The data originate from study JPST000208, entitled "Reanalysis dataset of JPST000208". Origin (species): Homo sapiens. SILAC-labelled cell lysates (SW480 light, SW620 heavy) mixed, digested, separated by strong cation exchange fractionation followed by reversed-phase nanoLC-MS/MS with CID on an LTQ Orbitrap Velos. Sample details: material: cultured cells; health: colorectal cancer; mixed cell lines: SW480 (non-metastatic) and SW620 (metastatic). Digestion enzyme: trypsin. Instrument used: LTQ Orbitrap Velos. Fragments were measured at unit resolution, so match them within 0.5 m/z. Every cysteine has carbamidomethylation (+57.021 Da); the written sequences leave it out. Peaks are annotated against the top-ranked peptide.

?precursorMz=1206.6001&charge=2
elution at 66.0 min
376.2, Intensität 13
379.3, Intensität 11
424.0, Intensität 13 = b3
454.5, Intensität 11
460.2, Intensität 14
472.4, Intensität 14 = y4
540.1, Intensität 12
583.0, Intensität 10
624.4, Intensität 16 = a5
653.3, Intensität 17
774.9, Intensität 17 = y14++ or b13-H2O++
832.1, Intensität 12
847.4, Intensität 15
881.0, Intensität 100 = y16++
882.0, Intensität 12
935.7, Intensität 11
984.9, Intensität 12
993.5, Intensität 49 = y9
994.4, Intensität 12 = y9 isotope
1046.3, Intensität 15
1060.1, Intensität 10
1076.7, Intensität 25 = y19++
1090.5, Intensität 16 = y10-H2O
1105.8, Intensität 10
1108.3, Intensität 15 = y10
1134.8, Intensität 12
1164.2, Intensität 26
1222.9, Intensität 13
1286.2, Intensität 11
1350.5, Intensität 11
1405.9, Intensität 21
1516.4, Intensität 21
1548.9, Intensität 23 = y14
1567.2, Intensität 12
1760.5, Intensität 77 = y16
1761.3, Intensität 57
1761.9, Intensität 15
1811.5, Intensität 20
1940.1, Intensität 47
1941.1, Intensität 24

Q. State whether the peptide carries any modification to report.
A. Nope.

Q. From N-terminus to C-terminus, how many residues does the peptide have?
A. Peptide length = 21 residues.

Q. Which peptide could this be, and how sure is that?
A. LFYLDPDAQKLDFSSAEPEVK
Chance of being right: 90%

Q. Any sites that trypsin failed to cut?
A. Yes, 1; the enzyme did not cut after K10.